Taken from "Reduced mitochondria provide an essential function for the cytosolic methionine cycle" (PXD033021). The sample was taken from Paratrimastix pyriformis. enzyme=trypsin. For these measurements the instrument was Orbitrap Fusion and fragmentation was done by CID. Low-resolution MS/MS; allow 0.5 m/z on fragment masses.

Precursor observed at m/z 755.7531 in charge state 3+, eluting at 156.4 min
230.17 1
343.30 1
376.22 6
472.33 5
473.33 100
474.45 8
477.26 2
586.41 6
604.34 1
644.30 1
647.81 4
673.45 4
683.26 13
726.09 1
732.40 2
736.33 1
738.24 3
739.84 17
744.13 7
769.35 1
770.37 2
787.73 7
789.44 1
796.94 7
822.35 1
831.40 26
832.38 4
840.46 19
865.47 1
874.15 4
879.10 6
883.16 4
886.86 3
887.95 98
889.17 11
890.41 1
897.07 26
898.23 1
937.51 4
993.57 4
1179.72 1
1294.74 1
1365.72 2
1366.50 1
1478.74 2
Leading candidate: [TMT6plex]-INFQGGFWDAINSIPK[TMT6plex] [high, 99%]
PTMs: a TMT 6/10/11-plex tag on the N-terminus and a TMT 6/10/11-plex tag on K16
Theoretical neutral mass: 2264.2359 Da
Error: +0.7 ppm
Matched intensity: 81%
Backbone bonds with an ion: 12 of 15
Protein match: Derlin (PAPYR_5556, A0ABQ8UH69)
Position in protein: 5-20
Species: Paratrimastix pyriformis
Observed mass: 2264.237 Da
Stretches of unproven order: N2-F3, G6-F7, W8-D9
Marked peaks:
343.30: b1
376.22: y1
473.33: y2
474.45: y2 13C
604.34: b3
647.81: b9 2+
673.45: y4
683.26: b10 2+
732.40: b4
739.84: b11 2+
789.44: b5
796.94: b12 2+
831.40: y13 2+ or b13-H2O 2+
840.46: b13 2+
887.95: b14-H2O 2+
897.07: b14 2+
993.57: b7
1294.74: b9
1365.72: b10
1478.74: b11